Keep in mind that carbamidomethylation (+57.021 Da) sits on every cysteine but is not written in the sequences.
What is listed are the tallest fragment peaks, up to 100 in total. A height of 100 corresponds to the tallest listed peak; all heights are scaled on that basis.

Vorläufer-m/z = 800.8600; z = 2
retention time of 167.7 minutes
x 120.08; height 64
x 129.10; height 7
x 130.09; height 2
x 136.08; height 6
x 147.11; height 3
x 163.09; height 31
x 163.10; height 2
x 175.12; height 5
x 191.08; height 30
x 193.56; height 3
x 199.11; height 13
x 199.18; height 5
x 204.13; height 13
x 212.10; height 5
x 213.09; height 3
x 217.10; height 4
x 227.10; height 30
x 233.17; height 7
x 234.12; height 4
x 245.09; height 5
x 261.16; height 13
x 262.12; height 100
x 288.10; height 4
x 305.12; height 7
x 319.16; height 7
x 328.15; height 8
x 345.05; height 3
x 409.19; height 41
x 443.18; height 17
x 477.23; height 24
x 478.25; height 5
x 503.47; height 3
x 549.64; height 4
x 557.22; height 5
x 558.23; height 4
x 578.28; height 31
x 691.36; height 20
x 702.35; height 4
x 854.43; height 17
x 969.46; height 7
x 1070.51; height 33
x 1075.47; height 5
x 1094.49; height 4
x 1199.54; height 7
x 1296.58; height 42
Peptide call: [+43.0058]-FNPETDYLTGTDGK (confidence 99%)
Mods: carbamylation on the N-terminus
Precursor error: +0.1 ppm
Cleavages seen: 12 of 13
Protein's organism: Homo sapiens
Stretches of unproven order: G10-T11
Fragment assignments: 120.08 (Imm-F), 129.10 (y(1)-H2O), 130.09 (y(1)-NH3), 136.08 (Imm-Y), 147.11 (y(1)), 163.09 (a(1)), 191.08 (b(1)), 199.11 (int. PE-CO), 204.13 (y(2)), 212.10 (int. NP), 227.10 (int. PE), 288.10 (b(2)-NH3), 305.12 (b(2)), 319.16 (y(3)), 328.15 (int. PET), 443.18 (int. PETD), 477.23 (y(5)), 578.28 (y(6)), 691.36 (y(7)), 854.43 (y(8)), 969.46 (y(9)), 1070.51 (y(10)), 1199.54 (y(11)), 1296.58 (y(12))

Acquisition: Organism(s): Homo sapiens. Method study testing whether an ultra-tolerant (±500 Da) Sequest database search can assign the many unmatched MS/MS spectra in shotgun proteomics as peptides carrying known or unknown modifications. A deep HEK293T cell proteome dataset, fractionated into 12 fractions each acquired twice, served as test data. The sample: strain: HEK293T; material: cells; method: Q Exactive, data-dependent MS/MS. Peptides were generated by digestion with trypsin. The peptide ions were fragmented by HCD.